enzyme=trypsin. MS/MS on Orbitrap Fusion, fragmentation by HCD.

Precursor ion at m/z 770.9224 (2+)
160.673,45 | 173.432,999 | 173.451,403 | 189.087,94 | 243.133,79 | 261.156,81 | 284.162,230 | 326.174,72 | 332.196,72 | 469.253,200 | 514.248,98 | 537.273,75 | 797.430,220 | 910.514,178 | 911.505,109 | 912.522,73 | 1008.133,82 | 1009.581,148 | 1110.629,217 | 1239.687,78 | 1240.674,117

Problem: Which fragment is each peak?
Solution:
y3 +GGK 261.16
y4 +A 332.20
y5 +H 469.25
y8 +TNL 797.43
y9 +L 910.51
y10 +V 1009.58
y11 +T 1110.63
b2 +ST 189.09
b3-H2O 284.16
b5-H2O 514.25
int LE 243.13

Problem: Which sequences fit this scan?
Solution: STLETVLTNLHAGGK
Probability correct: 99%

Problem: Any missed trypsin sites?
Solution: No missed cleavages.

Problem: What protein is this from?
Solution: DNA gyrase subunit B (gyrB, Q18C89), residues 88 to 102.

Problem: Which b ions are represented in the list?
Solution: b2.

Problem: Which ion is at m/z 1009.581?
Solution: m/z 1009.581 is due to y10, that is, the last 10 residues (VLTNLHAGGK), charge 1+.